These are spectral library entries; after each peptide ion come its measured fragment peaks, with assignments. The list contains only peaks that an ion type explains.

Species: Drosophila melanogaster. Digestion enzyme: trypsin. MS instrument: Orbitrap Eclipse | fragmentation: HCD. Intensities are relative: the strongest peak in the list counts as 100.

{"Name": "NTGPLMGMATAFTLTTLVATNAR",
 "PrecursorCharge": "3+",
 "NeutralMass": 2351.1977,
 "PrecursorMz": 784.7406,
 "mass": [175.119,187.143,197.128,215.139,216.097,360.199,461.246,532.283,597.270,631.351,744.435,828.458,845.482,946.529,1045.477,1059.611,1160.657,1275.589,1276.585,1293.594],
 "int": [9,10,10,7,14,11,23,62,10,100,40,17,45,44,7,17,7,10,12,8],
 "annotation": ["y1","int. TL-CO","int. TL-H2O","int. TL","b2","y3","y4","y5","b6-NH3","y6","y7","y8-NH3","y8","y9","b11","y10","y11","b13-H2O","b13-H2O iso1","b13"]}
Confidence in the match: 99%